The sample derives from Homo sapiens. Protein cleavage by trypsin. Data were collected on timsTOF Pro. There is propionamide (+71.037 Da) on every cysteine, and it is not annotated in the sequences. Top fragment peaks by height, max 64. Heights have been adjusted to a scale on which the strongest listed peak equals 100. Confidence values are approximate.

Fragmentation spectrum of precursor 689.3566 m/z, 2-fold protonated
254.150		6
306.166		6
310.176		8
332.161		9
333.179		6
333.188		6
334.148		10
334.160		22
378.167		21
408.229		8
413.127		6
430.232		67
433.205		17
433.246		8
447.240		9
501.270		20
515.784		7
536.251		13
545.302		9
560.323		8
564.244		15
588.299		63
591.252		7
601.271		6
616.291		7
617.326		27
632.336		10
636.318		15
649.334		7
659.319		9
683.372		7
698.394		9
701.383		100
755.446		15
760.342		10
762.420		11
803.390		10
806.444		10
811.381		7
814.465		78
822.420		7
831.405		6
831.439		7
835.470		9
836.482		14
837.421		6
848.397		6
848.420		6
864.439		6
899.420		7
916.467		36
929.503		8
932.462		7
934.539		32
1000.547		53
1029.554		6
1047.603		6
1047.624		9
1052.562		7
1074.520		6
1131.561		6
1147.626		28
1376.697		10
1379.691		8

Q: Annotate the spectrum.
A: 333.18 y3, 430.23 y4, 501.27 y5, 588.30 y6, 701.38 y7, 814.47 y8, 1000.55 y9, 1147.63 y10, 378.17 b3, 564.24 b4, 683.37 y7-H2O, 659.32 b5-H2O, 536.25 a4, 447.24 internal FWL, 560.32 internal FWLI

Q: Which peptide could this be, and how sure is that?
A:
- TEFWLISAPGEK - 99%

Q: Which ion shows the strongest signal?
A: Assignment for m/z 701.383: y7, i.e. the last 7 residues (ISAPGEK), charge 1+.

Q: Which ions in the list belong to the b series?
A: b3 and b4.

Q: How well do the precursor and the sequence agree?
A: From the calculated m/z, 689.3561, an error of +0.7 ppm follows.